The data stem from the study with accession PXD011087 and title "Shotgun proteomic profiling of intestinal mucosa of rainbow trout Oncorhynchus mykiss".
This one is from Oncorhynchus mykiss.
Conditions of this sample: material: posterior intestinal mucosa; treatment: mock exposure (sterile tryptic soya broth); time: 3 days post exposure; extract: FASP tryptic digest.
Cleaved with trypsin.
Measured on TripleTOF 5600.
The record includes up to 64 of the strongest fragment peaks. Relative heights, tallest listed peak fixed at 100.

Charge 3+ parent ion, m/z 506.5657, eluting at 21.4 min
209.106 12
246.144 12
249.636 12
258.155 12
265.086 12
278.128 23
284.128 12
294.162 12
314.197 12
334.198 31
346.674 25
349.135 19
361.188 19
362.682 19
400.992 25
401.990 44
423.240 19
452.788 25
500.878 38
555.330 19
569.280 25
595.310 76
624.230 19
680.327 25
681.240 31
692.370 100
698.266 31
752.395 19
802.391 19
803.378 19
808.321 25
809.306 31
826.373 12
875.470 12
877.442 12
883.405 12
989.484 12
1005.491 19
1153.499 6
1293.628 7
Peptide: QC(cam)SHAGGQPPHWR
Confidence: confident
Modified residues: carbamidomethylation on C2
Chemical formula: C64H92N24O18S
Theoretical neutral mass: 1516.6742 Da
Error: +0.7 ppm
Bond coverage: 6 of 12
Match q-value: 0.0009
Order taken from the database: Q1-H4, A5-G6, H11-R13
Explained peaks: 249.636: y3^2, 595.310: y4, 624.230: b6-NH3, 681.240: b7-NH3, 692.370: y5, 698.266: b7, 808.321: b8-H2O, 809.306: b8-NH3, 877.442: y7, 1005.491: y9